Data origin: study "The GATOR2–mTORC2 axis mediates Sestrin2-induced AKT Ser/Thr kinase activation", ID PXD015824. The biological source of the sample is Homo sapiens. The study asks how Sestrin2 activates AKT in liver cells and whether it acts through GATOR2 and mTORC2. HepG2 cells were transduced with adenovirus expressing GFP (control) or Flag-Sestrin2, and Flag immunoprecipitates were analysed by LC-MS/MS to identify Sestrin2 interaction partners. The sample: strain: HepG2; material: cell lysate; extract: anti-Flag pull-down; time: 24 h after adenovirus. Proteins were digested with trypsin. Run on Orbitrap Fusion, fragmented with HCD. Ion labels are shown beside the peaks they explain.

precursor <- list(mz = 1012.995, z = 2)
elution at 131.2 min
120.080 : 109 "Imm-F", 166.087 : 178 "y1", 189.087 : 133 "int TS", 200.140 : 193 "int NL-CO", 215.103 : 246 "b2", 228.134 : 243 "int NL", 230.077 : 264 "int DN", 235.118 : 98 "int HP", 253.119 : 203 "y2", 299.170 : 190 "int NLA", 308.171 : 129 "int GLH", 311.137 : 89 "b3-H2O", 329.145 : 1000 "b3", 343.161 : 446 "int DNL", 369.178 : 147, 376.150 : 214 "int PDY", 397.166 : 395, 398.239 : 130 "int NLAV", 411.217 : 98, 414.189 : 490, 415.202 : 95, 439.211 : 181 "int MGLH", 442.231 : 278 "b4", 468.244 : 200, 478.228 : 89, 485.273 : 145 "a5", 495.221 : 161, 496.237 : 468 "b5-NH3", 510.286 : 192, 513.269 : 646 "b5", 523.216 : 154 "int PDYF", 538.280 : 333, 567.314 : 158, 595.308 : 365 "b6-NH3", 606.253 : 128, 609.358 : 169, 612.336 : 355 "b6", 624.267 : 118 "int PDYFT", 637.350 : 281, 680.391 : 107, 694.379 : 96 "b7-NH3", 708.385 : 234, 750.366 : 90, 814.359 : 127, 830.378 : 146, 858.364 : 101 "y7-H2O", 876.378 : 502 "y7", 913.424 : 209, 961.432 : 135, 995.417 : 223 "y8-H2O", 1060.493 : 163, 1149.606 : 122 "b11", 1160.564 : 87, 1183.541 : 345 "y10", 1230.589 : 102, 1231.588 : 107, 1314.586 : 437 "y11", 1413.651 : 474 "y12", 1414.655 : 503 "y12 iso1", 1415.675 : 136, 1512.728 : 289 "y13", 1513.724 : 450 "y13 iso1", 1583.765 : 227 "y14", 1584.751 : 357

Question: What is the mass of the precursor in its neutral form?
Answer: 2023.975 Da, from (m/z − 1.00728) × 2.

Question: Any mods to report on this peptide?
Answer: No.

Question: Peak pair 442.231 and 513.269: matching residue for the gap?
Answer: The separation is 71.038, consistent with alanine (A) at residue mass 71.037.

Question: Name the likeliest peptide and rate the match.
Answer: {"VDNLAVVMGLHPDYFTSF": 0.99}

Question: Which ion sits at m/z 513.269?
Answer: The m/z 513.269 peak is b5, meaning the first 5 residues (VDNLA), charge 1+.

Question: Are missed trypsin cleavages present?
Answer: It has none.